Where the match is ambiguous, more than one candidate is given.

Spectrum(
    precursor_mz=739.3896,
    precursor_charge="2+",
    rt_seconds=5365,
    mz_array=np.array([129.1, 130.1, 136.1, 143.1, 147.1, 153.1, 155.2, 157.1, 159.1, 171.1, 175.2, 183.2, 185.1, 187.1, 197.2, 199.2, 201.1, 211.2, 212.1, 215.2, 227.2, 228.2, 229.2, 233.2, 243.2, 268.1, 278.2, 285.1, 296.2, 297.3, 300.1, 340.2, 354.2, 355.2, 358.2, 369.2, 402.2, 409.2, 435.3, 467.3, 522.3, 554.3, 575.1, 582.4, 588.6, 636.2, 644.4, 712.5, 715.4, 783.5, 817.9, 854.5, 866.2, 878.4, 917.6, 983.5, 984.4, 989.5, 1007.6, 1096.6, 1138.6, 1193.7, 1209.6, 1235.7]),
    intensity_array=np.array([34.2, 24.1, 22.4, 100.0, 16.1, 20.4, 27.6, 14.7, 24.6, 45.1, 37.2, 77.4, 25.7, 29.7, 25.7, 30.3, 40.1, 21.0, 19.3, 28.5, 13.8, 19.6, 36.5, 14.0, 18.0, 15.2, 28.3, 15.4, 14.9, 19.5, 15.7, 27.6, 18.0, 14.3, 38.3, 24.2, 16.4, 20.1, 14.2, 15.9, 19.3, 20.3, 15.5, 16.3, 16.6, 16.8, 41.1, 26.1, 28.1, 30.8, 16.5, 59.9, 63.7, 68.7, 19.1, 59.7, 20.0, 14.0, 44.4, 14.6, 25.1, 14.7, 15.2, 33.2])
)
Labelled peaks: [(147.1, "y1 +K"), (278.2, "y2 +M"), (554.3, "y4 +YL"), (712.5, "y6 +SA"), (783.5, "y7 +A"), (854.5, "y8 +A"), (983.5, "y9 +E"), (1096.6, "y10 +I"), (1193.7, "y11 +P"), (171.1, "b2 +GI"), (228.2, "b3 +G"), (285.1, "b4 +G"), (129.1, "y1-H2O"), (153.1, "b2-H2O"), (143.1, "a2"), (354.2, "a5"), (467.3, "a6"), (136.1, "Y immonium"), (984.4, "y9 isotope")]
Top candidate: GIGGPIEAASAYLMK
Conf.: 0.99
Modifications: none | Chemical formula: C66H108N16O20S | Calculated monoisotopic mass: 1476.7647 Da | Intensity explained: 33% | Bonds covered: 11 of 14 | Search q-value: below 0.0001 | Protein match: Inositol-3-phosphate synthase (ino1, A0R7G6) | Precursor neutral mass: 1476.765 Da | Order not fixed by the main ion series: G1-I2, S10-A11, Y12-L13

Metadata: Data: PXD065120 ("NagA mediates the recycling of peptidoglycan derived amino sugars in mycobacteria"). The sample was obtained from Mycolicibacterium smegmatis. The sample: material: whole cells; medium: Middlebrook 7H9; time: mid-exponential phase (OD600 0.8); genotype: wild type. Digestion: trypsin. Spectra were acquired on Orbitrap Fusion. Fragments were measured at unit resolution, so match them within 0.5 m/z.